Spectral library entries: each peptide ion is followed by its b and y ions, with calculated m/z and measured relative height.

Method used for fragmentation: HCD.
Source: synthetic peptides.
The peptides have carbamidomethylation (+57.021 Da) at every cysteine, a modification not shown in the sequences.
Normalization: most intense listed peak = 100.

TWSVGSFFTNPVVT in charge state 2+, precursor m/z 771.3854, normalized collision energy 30
120.07 ... 15 y1
219.13 ... 67 y2
288.13 ... 100 b2
375.17 ... 30 b3
415.26 ... 39 y4
474.23 ... 5 b4
529.30 ... 5 y5
618.29 ... 9 b6
765.36 ... 16 b7
912.43 ... 11 b8
1013.47 ... 11 b9
1127.52 ... 46 b10

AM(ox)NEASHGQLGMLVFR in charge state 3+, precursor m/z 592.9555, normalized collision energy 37
175.12 ... 52 y1
219.08 ... 25 b2
322.19 ... 24 y2
421.26 ... 28 y3
534.34 ... 41 y4
579.32 ... 37 y10 2+
622.83 ... 15 y11 2+
658.35 ... 15 y12 2+
665.38 ... 16 y5
722.40 ... 100 y6
722.87 ... 8 y13 2+
779.89 ... 15 y14 2+
835.49 ... 53 y7
963.54 ... 23 y8
1020.57 ... 100 y9
1157.62 ... 18 y10
1244.66 ... 17 y11

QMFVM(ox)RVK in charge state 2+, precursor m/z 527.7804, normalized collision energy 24
147.11 ... 17 y1
246.18 ... 7 y2
260.11 ... 43 b2
324.70 ... 6 y5 2+
398.23 ... 25 y6 2+
402.28 ... 15 y3
405.19 ... 5 b6 2+
407.17 ... 16 b3
454.73 ... 39 b7 2+
463.75 ... 16 y7 2+
506.24 ... 6 b4
549.32 ... 39 y4
648.39 ... 42 y5
795.45 ... 100 y6
809.38 ... 2 b6
908.45 ... 9 b7
926.50 ... 10 y7

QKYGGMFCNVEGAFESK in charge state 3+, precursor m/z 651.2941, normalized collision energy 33
147.11 ... 9 y1
234.14 ... 43 y2
257.16 ... 2 b2
333.16 ... 4 b6 2+
363.19 ... 16 y3
384.18 ... 4 y7 2+
406.69 ... 3 b7 2+
420.22 ... 4 b3
486.71 ... 2 b8 2+
510.26 ... 26 y4
543.73 ... 3 b9 2+
570.75 ... 5 y10 2+
581.29 ... 8 y5
638.31 ... 78 y6
665.31 ... 8 b6
767.36 ... 100 y7
795.35 ... 19 b14 2+
812.38 ... 9 b7
866.43 ... 24 y8
972.41 ... 1 b8
980.47 ... 22 y9
1086.45 ... 6 b9

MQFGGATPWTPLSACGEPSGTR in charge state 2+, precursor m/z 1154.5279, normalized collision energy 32
175.12 ... 10 y1
260.11 ... 18 b2
407.17 ... 8 b3
517.27 ... 32 y5
592.25 ... 8 b6
693.30 ... 7 b7
703.34 ... 8 y7
863.37 ... 10 y8
934.40 ... 9 y9
1021.44 ... 12 y10
1231.57 ... 100 y12
1332.62 ... 21 y13
1615.75 ... 91 y15
1716.80 ... 13 y16

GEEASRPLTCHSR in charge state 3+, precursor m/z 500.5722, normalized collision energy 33
175.12 ... 8 y1
187.07 ... 25 b2
262.15 ... 4 y2
316.11 ... 5 b3
399.21 ... 4 y3
557.28 ... 20 y9 2+
592.80 ... 51 y10 2+
657.32 ... 100 y11 2+
870.43 ... 5 y7

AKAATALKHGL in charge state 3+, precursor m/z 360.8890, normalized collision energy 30
132.10 ... 13 y1
189.12 ... 20 y2
200.14 ... 19 b2
222.13 ... 1 b5 2+
227.64 ... 1 y4 2+
271.18 ... 8 b3
284.18 ... 10 y5 2+
319.70 ... 13 y6 2+
326.18 ... 100 y3
342.21 ... 6 b4
370.23 ... 44 y7 2+
405.75 ... 22 y8 2+
441.26 ... 31 y9 2+
443.26 ... 10 b5
454.28 ... 41 y4
475.28 ... 2 b10 2+
505.31 ... 13 y10 2+
514.30 ... 7 b6
567.36 ... 39 y5
627.38 ... 1 b7
638.40 ... 36 y6
739.45 ... 27 y7
810.48 ... 9 y8
881.52 ... 4 y9

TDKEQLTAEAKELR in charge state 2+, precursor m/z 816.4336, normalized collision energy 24
175.12 ... 13 y1
288.20 ... 31 y2
345.18 ... 7 b3
417.25 ... 11 y3
474.22 ... 24 b4
545.34 ... 7 y4
602.28 ... 13 b5
616.38 ... 18 y5
644.35 ... 8 y11 2+
708.40 ... 100 y12 2+
715.36 ... 30 b6
745.42 ... 20 y6
917.51 ... 54 y8
1016.49 ... 7 b9
1030.59 ... 31 y9
1158.65 ... 30 y10
1215.62 ... 7 b11
1287.69 ... 23 y11
1344.66 ... 10 b12

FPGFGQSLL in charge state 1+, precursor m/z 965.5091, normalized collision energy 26
302.15 ... 17 b3
449.22 ... 25 b4
634.30 ... 48 b6
721.33 ... 49 b7
818.44 ... 81 y8
834.41 ... 100 b8

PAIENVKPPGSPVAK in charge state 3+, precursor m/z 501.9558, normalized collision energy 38
147.11 ... 100 y1
159.11 ... 15 y3 2+
169.10 ... 64 b2
218.15 ... 24 y2
282.18 ... 23 b3
328.19 ... 14 y7 2+
376.72 ... 14 y8 2+
411.22 ... 14 b4
414.27 ... 17 y4
525.27 ... 20 b5
558.32 ... 7 y6
624.34 ... 15 b6
655.38 ... 34 y7
752.43 ... 55 y8

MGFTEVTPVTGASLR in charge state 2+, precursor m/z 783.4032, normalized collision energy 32
175.12 ... 7 y1
189.07 ... 7 b2
336.14 ... 10 b3
375.24 ... 2 y3
400.73 ... 2 y8 2+
437.19 ... 6 b4
451.26 ... 2 y9 2+
503.29 ... 5 y5
566.23 ... 7 b5
604.34 ... 9 y6
665.30 ... 3 b6
703.41 ... 3 y7
766.34 ... 3 b7
800.46 ... 100 y8
901.51 ... 74 y9
1000.58 ... 37 y10
1063.51 ... 6 b10
1129.62 ... 21 y11
1230.67 ... 15 y12
1377.74 ... 1 y13
1434.76 ... 2 y14

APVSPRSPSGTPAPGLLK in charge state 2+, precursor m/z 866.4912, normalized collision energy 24
147.11 ... 7 y1
169.10 ... 4 b2
260.20 ... 13 y2
268.17 ... 11 b3
355.20 ... 5 b4
527.36 ... 76 y5
603.32 ... 10 b13 2+
608.35 ... 6 b6
651.84 ... 6 b14 2+
680.35 ... 24 b15 2+
689.40 ... 13 y14 2+
695.45 ... 26 y7
732.91 ... 28 y15 2+
736.90 ... 55 b16 2+
782.45 ... 7 y16 2+
793.44 ... 50 b17 2+
830.97 ... 14 y17 2+
1037.54 ... 39 b11
1124.63 ... 9 y12
1205.63 ... 100 b13
1359.70 ... 6 b15
1472.79 ... 17 b16
1585.87 ... 10 b17

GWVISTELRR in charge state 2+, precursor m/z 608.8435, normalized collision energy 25
175.12 ... 86 y1
244.11 ... 100 b2
331.22 ... 4 y2
337.70 ... 3 y5 2+
343.18 ... 89 b3
381.22 ... 12 y6 2+
437.76 ... 24 y7 2+
444.30 ... 42 y3
456.26 ... 16 b4
487.29 ... 39 y8 2+
543.29 ... 9 b5
573.35 ... 8 y4
674.39 ... 9 y5
761.43 ... 34 y6
773.38 ... 4 b7
874.51 ... 23 y7
973.58 ... 3 y8
1042.57 ... 49 b9